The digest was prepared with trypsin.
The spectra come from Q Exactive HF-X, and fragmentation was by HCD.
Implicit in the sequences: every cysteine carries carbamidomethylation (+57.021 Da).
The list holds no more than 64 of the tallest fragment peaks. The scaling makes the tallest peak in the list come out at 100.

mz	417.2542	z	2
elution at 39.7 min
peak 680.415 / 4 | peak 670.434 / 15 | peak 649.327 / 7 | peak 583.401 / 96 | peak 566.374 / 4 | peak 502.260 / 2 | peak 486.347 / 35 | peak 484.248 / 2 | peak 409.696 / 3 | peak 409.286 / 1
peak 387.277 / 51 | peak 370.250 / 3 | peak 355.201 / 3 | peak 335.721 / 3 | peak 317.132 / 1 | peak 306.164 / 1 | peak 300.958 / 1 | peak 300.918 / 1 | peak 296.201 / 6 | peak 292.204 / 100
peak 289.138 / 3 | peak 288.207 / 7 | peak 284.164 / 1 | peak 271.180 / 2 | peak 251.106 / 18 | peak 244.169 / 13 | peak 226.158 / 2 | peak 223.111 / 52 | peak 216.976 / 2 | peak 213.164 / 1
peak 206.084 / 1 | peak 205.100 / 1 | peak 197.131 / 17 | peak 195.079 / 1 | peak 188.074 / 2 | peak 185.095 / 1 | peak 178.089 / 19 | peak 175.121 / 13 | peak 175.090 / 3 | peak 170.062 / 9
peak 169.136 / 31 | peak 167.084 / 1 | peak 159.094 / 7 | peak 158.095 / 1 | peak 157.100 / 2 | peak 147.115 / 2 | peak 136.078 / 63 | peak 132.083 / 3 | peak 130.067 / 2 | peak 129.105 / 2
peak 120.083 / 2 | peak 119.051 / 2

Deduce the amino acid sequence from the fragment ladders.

For precursor m/z 417.2542 and charge 2+: neutral mass 832.494 Da.

y ladder (C-terminus first), start = water + proton (19.018):
y1 175.121: +156.103 = R
y2 288.207: +113.086 = L/I
y3 387.277: +99.070 = V
y4 486.347: +99.070 = V
y5 583.401: +97.054 = P
y6 670.434: +87.033 = S
Delta (MH+ - last y): 163.07 = Y

matched_peptide = YSPVVLR; calculated_mass = 832.481 Da. These steps cannot tell L from I.

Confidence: secure
Identified fragments: 175.121 y1 | 288.207 y2 | 387.277 y3 | 486.347 y4 | 583.401 y5 | 292.204 y5++ | 670.434 y6 | 335.721 y6++ | 251.106 b2 | 158.095 y1-NH3 | 271.180 y2-NH3 | 370.250 y3-NH3 | 566.374 y5-NH3 | 223.111 a2 | 157.100 int SP-CO | 167.084 int SP-H2O | 169.136 int PV-CO | 185.095 int SP | 197.131 int PV | 213.164 int VL | 284.164 int SPV | 296.201 int PVV | 409.286 int PVVL | 136.078 imm Y